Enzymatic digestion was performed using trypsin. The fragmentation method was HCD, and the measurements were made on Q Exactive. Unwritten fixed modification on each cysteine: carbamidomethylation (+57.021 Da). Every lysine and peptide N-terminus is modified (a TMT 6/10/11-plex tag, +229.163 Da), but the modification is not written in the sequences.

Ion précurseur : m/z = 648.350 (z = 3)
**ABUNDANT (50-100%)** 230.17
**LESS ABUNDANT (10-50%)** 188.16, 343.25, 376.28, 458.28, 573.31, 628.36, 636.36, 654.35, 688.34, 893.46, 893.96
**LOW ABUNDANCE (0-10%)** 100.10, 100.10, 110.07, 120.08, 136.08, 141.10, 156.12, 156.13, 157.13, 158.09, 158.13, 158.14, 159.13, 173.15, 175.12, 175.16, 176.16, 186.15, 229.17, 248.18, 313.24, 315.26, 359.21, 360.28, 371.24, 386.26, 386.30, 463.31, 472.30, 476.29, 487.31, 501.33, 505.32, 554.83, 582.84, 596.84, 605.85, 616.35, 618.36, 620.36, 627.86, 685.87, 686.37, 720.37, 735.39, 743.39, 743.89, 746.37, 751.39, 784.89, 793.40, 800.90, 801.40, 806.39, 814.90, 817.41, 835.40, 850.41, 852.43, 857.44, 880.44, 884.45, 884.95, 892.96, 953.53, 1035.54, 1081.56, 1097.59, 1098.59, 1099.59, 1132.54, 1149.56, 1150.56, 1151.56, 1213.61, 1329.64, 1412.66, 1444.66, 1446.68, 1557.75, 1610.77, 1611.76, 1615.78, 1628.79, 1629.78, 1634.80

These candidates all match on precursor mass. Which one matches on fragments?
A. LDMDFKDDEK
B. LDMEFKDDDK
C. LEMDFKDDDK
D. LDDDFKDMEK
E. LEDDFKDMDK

D, i.e. LDDDFKDMEK.

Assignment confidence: 0.99
Annotation: 376.28 (y1+), 505.32 (y2+), 636.36 (y3+), 751.39 (y4+), 554.83 (y5++), 628.36 (y6++), 685.87 (y7++), 743.39 (y8++), 800.90 (y9++), 343.25 (b1+), 458.28 (b2+), 573.31 (b3+), 688.34 (b4+), 835.40 (b5+), 596.84 (b6++), 654.35 (b7++), 487.31 (y2-H2O+), 315.26 (a1+), 620.36 (int. DFK), 735.39 (int. DDFK), 120.08 (imm F), 230.17 (tag ion), 686.37 (y7++ 13C), 743.89 (y8++ 13C), 801.40 (y9++ 13C)